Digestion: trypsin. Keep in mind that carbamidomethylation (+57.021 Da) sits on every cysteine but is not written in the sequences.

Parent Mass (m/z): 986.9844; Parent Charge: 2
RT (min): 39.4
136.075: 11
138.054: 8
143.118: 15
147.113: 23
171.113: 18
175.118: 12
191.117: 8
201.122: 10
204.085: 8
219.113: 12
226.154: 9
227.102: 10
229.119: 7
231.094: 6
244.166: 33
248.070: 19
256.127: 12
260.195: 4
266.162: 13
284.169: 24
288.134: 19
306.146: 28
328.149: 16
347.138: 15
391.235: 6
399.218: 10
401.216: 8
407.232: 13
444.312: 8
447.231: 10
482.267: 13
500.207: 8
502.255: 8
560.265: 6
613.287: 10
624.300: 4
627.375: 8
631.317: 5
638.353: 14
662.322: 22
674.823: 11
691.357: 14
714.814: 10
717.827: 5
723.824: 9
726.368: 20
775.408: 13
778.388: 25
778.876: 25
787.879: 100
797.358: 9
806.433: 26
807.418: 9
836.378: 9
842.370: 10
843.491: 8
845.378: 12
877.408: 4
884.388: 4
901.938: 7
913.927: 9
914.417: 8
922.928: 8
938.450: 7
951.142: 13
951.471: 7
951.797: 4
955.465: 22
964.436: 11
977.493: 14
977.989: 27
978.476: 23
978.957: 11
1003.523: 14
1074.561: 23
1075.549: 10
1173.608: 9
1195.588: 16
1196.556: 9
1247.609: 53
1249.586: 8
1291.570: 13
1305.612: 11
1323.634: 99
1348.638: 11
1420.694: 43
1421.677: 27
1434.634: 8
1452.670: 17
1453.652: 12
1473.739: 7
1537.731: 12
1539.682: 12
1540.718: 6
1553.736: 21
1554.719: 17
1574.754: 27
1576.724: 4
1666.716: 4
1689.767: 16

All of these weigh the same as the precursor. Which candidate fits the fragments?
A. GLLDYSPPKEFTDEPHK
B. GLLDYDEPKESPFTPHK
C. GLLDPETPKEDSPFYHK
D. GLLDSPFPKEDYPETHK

C
Series b and y, matched ions: 11 for A, 12 for B, 19 for C and 10 for D.

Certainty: secure, 99%
What each peak is:
136.08 Y immonium
143.12 a2
147.11 y1
171.11 b2
266.16 y2-H2O
284.17 y2
328.15 int(PET)
399.22 b4
447.23 y3
624.30 y10++
674.82 y11++
691.36 y5
726.37 b7
778.39 y6
778.88 y13-H2O++
787.88 y13++
836.38 y14-H2O++
845.38 y14++
901.94 y15++
913.93 b16++
977.99 prec-H2O++
978.48 prec-NH3++
1195.59 b11
1247.61 y10
1348.64 y11
1574.75 y13
1689.77 b15